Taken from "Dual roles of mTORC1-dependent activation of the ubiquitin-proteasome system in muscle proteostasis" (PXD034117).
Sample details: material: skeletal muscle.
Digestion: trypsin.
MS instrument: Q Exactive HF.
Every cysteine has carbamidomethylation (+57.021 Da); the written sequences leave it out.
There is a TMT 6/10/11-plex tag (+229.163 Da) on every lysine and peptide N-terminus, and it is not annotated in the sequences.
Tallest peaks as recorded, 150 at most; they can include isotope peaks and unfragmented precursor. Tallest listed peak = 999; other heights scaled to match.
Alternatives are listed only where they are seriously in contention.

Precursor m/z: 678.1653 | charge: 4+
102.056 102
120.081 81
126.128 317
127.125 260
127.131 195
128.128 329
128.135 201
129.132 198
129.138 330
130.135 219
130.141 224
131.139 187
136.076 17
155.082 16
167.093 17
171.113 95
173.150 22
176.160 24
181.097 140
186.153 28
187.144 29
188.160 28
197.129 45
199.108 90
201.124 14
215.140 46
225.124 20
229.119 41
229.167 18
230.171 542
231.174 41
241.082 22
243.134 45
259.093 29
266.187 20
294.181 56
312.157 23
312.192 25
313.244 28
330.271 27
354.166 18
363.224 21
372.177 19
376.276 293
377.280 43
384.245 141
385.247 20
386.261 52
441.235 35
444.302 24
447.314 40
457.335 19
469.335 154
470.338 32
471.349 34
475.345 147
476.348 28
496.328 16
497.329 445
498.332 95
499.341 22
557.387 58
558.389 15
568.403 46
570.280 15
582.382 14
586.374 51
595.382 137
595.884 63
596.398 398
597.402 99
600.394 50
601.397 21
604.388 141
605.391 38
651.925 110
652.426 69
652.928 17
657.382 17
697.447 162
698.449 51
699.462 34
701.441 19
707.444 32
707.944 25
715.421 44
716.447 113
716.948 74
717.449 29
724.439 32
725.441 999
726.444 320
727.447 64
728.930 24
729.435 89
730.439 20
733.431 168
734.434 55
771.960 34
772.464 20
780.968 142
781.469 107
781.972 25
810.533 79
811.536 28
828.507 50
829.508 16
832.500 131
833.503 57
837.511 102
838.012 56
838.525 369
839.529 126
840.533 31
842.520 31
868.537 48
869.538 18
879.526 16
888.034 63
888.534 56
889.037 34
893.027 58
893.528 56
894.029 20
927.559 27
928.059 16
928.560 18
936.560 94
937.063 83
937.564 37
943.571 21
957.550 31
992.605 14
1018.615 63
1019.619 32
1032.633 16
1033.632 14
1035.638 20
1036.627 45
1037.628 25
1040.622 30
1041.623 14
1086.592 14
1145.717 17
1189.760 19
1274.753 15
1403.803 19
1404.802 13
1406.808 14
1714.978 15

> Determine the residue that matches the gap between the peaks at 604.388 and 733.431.
Taking the difference yields 129.043, in agreement with glutamate (E), residue mass 129.043.

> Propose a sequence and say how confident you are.
PGIVELPTLEELKVEEVK - very strong

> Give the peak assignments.
m/z 102.056: immonium E
m/z 126.128: reporter ion
m/z 127.125: reporter ion
m/z 127.131: reporter ion
m/z 128.128: reporter ion
m/z 128.135: reporter ion
m/z 129.132: reporter ion
m/z 129.138: reporter ion
m/z 130.135: reporter ion
m/z 130.141: reporter ion
m/z 131.139: reporter ion
m/z 171.113: int(GI)
m/z 181.097: int(PT-H2O)
m/z 187.144: int(TL-CO)
m/z 197.129: int(TL-H2O)
m/z 199.108: int(PT)
m/z 201.124: int(VE-CO)
m/z 215.140: int(TL)
m/z 225.124: int(EL-H2O)
m/z 229.119: int(VE)
m/z 230.171: cleaved tag
m/z 231.174: cleaved tag iso1
m/z 241.082: int(EE-H2O)
m/z 243.134: int(EL)
m/z 259.093: int(EE)
m/z 294.181: y3-NH3++
m/z 312.192: int(LPT)
m/z 354.166: int(LEE-H2O)
m/z 372.177: int(LEE)
m/z 376.276: y1+
m/z 377.280: y1+ iso1
m/z 384.245: b2+
m/z 385.247: b2+ iso1
m/z 441.235: int(ELPT)
m/z 457.335: y2-H2O+
m/z 469.335: a3+
m/z 470.338: a3+ iso1
m/z 471.349: int(LK)
m/z 475.345: y2+
m/z 476.348: y2+ iso1
m/z 497.329: b3+
m/z 498.332: b3+ iso1
m/z 568.403: a4+
m/z 570.280: int(PTLEE)
m/z 582.382: int(ELK-H2O)
m/z 586.374: y3-H2O+
m/z 595.382: y6++
m/z 595.884: y6++ iso1
m/z 596.398: b4+
m/z 597.402: b4+ iso1
m/z 600.394: int(ELK)
m/z 601.397: int(ELK) iso1
m/z 604.388: y3+
m/z 605.391: y3+ iso1
m/z 651.925: y7++
m/z 652.426: y7++ iso1
m/z 652.928: y7++ iso2
m/z 697.447: a5+
m/z 698.449: a5+ iso1
m/z 699.462: int(ELKV)
m/z 707.444: y8-H2O++
m/z 707.944: y8-H2O++ iso1
m/z 715.421: y4-H2O+
m/z 716.447: y8++
m/z 716.948: y8++ iso1
m/z 717.449: y8++ iso2
m/z 725.441: b5+
m/z 726.444: b5+ iso1
m/z 727.447: b5+ iso2
m/z 729.435: int(EELK)
m/z 730.439: int(EELK) iso1
m/z 733.431: y4+
m/z 734.434: y4+ iso1
m/z 771.960: y9-H2O++
m/z 772.464: y9-H2O++ iso1
m/z 780.968: y9++
m/z 781.469: y9++ iso1
m/z 781.972: y9++ iso2
m/z 810.533: a6+
m/z 811.536: a6+ iso1
m/z 828.507: y10-H2O++
m/z 832.500: y5+
m/z 833.503: y5+ iso1
m/z 837.511: y10++
m/z 838.012: y10++ iso1
m/z 838.525: b6+
m/z 839.529: b6+ iso1
m/z 840.533: b6+ iso2
m/z 888.034: y11++
m/z 888.534: y11++ iso1
m/z 889.037: y11++ iso2
m/z 927.559: y12-H2O++
m/z 928.059: y12-H2O++ iso1
m/z 928.560: y12-H2O++ iso2
m/z 936.560: y12++
m/z 937.063: y12++ iso1
m/z 937.564: y12++ iso2
m/z 1018.615: b8-H2O+
m/z 1019.619: b8-H2O+ iso1
m/z 1036.627: b8+
m/z 1037.628: b8+ iso1
m/z 1189.760: y6+